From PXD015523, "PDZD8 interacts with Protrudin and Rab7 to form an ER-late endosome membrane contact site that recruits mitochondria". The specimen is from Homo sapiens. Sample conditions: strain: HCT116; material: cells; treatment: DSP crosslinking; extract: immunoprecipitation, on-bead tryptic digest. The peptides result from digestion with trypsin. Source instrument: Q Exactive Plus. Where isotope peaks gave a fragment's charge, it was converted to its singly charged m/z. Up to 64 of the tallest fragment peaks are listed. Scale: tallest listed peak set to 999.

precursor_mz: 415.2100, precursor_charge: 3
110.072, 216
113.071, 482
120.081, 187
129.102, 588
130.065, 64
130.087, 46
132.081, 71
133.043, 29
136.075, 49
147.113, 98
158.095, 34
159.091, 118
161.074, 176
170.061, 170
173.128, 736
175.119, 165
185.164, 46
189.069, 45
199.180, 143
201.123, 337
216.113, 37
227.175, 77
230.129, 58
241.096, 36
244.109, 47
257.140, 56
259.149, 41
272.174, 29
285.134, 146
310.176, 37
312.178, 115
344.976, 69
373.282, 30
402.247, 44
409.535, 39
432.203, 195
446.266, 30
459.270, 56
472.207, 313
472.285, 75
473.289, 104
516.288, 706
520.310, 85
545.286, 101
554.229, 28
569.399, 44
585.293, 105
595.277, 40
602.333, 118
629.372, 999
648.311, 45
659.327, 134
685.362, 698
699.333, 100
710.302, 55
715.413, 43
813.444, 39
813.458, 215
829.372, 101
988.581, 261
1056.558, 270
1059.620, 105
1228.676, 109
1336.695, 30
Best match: HFFINIC[Carbamidomethyl]HR
Match confidence: confident, 99%
PTMs: carbamidomethylation on C7
Calculated monoisotopic mass: 1242.6080 Da
Precursor error: +0.1 ppm
Matched intensity: 20%
Bond coverage: 7 of 8
Source protein: Cation-independent mannose-6-phosphate receptor (IGF2R, P11717)
Position in protein: 513-521
Organism: Homo sapiens
Neutral mass: 1242.608 Da
Order taken from the database: H1-F2
Ions assigned: y1 = 175.119; y2 = 312.178; y3 = 472.207; y4 = 585.293; y5 = 699.333; b2 = 285.134; b3 = 432.203; b4 = 545.286; b5 = 659.327; y1-NH3 = 158.095; a2 = 257.140; p-NH3³⁺ = 409.535; immonium H = 110.072; immonium F = 120.081; immonium C(cam) = 133.043